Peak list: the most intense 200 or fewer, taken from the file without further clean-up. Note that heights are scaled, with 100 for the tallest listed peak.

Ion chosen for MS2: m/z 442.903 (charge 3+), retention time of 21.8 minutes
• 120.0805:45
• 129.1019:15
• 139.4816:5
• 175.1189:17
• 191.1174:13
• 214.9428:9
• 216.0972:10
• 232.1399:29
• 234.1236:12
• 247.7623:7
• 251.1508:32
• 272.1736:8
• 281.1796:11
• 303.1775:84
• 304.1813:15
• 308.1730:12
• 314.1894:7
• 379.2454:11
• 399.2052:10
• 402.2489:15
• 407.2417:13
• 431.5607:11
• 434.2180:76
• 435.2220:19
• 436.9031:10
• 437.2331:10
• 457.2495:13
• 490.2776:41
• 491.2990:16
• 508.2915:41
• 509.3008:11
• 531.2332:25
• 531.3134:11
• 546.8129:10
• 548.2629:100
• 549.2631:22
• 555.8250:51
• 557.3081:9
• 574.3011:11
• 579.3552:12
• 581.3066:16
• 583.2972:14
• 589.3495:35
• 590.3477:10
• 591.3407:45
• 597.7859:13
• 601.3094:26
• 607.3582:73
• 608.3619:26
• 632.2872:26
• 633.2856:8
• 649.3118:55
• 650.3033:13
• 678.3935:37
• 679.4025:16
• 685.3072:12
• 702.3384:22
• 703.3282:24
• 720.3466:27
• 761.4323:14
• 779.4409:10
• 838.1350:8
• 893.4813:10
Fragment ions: 175.1189 y1 | 232.1399 y2 | 303.1775 y3 | 434.2180 y4 | 548.2629 y5 | 649.3118 y6 | 720.3466 y7 | 251.1508 b2 | 308.1730 b3 | 407.2417 b4 | 508.2915 b5 | 607.3582 b6 | 678.3935 b7 | 779.4409 b8 | 893.4813 b9 | 531.2332 y5-17 | 632.2872 y6-17 | 702.3384 y7-18 | 703.3282 y7-17 | 490.2776 b5-18 | 589.3495 b6-18 | 761.4323 b8-18 | 379.2454 a4 | 436.9031 precursor-18^3 | 216.0972 internal TN | 304.1813 y3+i | 435.2220 y4+i | 437.2331 precursor-18^3+i | 549.2631 y5+i | 590.3477 b6-18+i | 608.3619 b6+i | 633.2856 y6-17+i | 679.4025 b7+i
Leading candidate: LHGVTVATNMAGR, confident, 99%
Modified residues: none
Formula: C55H95N19O17S
Monoisotopic mass: 1325.6874 Da
Matched intensity: 68%
Bond coverage: 11 of 12
Residues the ladder does not order: L1-H2

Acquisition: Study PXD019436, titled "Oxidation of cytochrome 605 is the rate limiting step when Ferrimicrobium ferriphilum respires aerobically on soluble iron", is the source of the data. Origin (species): Ferrimicrobium acidiphilum DSM 19497. Sample details: strain: DSM 19497; material: cells. Cleavage enzyme: trypsin. Note that the data were acquired on Orbitrap Fusion with HCD fragmentation.